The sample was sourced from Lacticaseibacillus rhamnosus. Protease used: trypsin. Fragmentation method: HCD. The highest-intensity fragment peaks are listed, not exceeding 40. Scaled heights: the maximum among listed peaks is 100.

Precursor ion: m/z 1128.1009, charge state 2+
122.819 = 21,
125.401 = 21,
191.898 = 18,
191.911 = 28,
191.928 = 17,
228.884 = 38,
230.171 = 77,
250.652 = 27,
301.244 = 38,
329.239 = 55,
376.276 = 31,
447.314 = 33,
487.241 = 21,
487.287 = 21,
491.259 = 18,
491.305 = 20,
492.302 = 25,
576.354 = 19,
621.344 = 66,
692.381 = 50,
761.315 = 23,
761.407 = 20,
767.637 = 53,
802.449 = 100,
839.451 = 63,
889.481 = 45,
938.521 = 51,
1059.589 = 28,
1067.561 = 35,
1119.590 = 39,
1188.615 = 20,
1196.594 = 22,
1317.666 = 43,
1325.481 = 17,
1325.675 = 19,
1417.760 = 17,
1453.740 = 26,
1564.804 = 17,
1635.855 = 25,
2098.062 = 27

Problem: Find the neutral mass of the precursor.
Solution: M = (m/z − 1.00728) × 2 = 2254.187 Da.

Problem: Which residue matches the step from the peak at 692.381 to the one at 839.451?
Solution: A gap of 147.070 fits phenylalanine (F), residue mass 147.068.

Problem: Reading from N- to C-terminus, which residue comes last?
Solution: That is lysine (K).

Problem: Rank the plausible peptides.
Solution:
1) (+229.16)-VYEAFVEEGLSPEEAK(+229.16) (confidence 99%)

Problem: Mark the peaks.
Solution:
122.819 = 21 ?,
125.401 = 21 ?,
191.898 = 18 ?,
191.911 = 28 ?,
191.928 = 17 ?,
228.884 = 38 ?,
230.171 = 77 tag ion,
250.652 = 27 ?,
301.244 = 38 a1,
329.239 = 55 b1,
376.276 = 31 y1,
447.314 = 33 y2,
487.241 = 21 ?,
487.287 = 21 ?,
491.259 = 18 ?,
491.305 = 20 ?,
492.302 = 25 b2,
576.354 = 19 y3,
621.344 = 66 b3,
692.381 = 50 b4,
761.315 = 23 ?,
761.407 = 20 ?,
767.637 = 53 ?,
802.449 = 100 y5,
839.451 = 63 b5,
889.481 = 45 y6,
938.521 = 51 b6,
1059.589 = 28 y8,
1067.561 = 35 b7,
1119.590 = 39 parent-NH3 2+,
1188.615 = 20 ?,
1196.594 = 22 b8,
1317.666 = 43 y10,
1325.481 = 17 ?,
1325.675 = 19 ?,
1417.760 = 17 ?,
1453.740 = 26 b11,
1564.804 = 17 ?,
1635.855 = 25 ?,
2098.062 = 27 ?

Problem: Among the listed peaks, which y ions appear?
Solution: y1, y2, y3, y5, y6, y8 and y10.

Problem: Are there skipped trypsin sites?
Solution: No missed cleavages.

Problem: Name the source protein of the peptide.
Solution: Malolactic enzyme (HWN39_02850, A0A7Y7QE84), residues 304 to 319; number of other genes with the same peptide: 2.